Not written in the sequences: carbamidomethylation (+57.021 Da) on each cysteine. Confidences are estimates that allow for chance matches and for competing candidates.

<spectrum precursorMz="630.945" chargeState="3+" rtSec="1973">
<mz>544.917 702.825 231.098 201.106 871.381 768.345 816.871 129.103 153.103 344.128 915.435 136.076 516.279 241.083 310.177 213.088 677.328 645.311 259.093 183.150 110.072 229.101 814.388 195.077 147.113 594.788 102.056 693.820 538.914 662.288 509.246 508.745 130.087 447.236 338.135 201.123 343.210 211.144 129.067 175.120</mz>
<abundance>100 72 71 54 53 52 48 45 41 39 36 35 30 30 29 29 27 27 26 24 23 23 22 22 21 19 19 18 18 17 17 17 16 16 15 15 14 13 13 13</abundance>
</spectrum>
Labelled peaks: y1 at 147.113; y2 at 310.177; y3 at 447.236; y5 at 677.328; y6 at 814.388; y7 at 915.435; y10++ at 594.788; y11++ at 645.311; y12++ at 702.825; y13++ at 768.345; y14++ at 816.871; y14+++ at 544.917; b2 at 259.093; y1-H2O at 129.103; y1-NH3 at 130.087; y12-H2O++ at 693.820; b2-H2O at 241.083; b3-H2O at 338.135; a1 at 102.056; a2 at 231.098; PM-CO internal at 201.106; VT internal at 201.123; PM internal at 229.101; PMD internal at 344.128; imm. H at 110.072; imm. Y at 136.076
Proposed sequence: EEPMDTSSVTHTEHYK
Estimated confidence: secure, 99%
Mods: none; Formula: C79H119N21O31S; Protein: Heterogeneous nuclear ribonucleoprotein R (HNRNPR, O43390); Residues: 16-31; Order not shown by the fragments: S7-V9, T12-E13

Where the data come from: Sampled organism(s): Homo sapiens. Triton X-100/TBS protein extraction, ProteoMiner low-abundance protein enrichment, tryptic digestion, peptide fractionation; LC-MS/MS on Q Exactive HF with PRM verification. Sample details: material: bladder tissue; method: LC-MS/MS, Q Exactive HF. Tandem mass spectra were obtained by HCD.